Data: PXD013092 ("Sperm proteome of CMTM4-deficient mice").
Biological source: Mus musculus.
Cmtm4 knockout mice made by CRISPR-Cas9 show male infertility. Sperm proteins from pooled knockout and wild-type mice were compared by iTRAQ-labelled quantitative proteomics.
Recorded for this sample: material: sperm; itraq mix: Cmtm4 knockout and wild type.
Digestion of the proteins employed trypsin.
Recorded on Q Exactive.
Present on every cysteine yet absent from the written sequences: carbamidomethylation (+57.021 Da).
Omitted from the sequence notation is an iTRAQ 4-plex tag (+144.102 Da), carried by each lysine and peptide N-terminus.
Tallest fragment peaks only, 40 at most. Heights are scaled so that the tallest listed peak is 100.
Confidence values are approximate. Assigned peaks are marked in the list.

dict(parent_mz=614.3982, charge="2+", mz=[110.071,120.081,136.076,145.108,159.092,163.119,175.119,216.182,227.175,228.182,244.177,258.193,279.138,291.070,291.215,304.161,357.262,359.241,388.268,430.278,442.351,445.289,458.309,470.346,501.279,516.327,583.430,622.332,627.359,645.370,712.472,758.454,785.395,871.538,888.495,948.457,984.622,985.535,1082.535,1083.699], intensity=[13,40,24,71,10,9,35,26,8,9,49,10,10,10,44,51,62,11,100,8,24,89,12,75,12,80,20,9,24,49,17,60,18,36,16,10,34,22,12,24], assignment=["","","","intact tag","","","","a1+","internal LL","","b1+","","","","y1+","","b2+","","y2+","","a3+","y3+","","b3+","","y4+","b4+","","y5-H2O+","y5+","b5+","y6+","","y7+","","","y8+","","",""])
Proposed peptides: {"VLLLEAGPK": "confident"}
Protein match: Choline dehydrogenase, mitochondrial (Chdh, Q8BJ64)
Location: 69-77